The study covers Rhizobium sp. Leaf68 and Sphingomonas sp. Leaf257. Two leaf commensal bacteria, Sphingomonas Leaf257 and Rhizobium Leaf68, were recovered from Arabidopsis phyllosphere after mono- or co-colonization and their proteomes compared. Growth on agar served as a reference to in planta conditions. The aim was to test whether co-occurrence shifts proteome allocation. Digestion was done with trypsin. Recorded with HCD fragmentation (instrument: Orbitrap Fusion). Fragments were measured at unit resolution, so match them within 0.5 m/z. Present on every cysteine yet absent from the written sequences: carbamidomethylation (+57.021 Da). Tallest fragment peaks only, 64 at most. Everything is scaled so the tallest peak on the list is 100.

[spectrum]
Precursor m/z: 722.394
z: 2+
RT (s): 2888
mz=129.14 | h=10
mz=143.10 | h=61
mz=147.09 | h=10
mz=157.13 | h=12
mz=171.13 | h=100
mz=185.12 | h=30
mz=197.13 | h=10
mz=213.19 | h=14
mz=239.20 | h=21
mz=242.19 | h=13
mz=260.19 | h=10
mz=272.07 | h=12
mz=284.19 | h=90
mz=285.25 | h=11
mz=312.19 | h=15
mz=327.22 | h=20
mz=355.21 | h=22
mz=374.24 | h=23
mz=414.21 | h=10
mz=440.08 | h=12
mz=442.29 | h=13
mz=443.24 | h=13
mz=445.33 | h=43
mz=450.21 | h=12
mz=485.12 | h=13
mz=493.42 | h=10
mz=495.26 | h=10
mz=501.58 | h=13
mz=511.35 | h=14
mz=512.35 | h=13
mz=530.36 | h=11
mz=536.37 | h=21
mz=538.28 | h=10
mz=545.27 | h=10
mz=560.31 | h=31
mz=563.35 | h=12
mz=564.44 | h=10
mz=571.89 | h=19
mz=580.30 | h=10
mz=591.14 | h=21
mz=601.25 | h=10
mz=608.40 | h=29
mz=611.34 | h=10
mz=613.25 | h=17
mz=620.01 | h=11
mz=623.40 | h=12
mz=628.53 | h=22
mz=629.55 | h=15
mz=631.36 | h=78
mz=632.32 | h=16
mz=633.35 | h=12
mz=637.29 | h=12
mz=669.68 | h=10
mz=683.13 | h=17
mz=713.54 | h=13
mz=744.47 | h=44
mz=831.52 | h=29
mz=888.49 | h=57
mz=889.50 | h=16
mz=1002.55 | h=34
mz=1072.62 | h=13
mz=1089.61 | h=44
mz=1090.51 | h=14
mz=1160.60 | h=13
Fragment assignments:
147.09 y1 +K
260.19 y2 +L
374.24 y3 +N
445.33 y4 +A
560.31 y5 +D
631.36 y6 +A
744.47 y7 +I
831.52 y8 +S
888.49 y9 +G
1002.55 y10 +N
1089.61 y11 +S
545.27 y11++
1160.60 y12 +A
171.13 b2 +AV
284.19 b3 +L
355.21 b4 +A
442.29 b5 +S
613.25 b7 +NG
129.14 y1-H2O
242.19 y2-H2O
538.28 b6-H2O
143.10 a2
327.22 a4
414.21 a5
713.54 p-H2O++
632.32 y6 13C
889.50 y9 13C
1090.51 y11 13C
Putative peptide: AVLASNGSIADANLK 0.99
Modifications: none
Intensity explained: 62%
Protein match: Signal peptide peptidase SppA (sppA, A0ABU5LUD8)
Measured neutral mass: 1442.773 Da
Order taken from the database: A1-V2